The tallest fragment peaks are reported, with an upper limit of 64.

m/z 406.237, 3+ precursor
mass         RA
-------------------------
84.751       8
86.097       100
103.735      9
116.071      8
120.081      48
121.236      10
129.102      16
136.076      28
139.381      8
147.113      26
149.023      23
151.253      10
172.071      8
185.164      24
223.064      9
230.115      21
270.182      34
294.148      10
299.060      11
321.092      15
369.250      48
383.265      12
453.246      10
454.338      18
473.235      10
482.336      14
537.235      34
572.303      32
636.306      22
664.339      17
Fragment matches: 147.113 is y1 +K, 294.148 is y2 +M[Oxidation], 537.235 is y4 +DQ, 636.306 is y5 +V, 453.246 is y8++ +GIV, 369.250 is b4, 482.336 is b5 +I, 129.102 is y1-H2O, 473.235 is y4-CH4SO, 572.303 is y5-CH4SO, 185.164 is a2, 454.338 is a5, 270.182 is internal-VGI, 86.097 is imm(L/I)
Ranked matches:
- LVVGIVVDQM[Oxidation]K | 99%
Modified residues: oxidation on M10 | Theoretical neutral mass: 1215.6897 Da | Matched intensity: 62% | Precursor neutral mass: 1215.689 Da

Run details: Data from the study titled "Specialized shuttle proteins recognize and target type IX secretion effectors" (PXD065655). Sample: Flavobacterium johnsoniae. Digest: trypsin. Data were collected on Q Exactive Plus. Charge deconvolution was applied to those fragments whose charge was readable.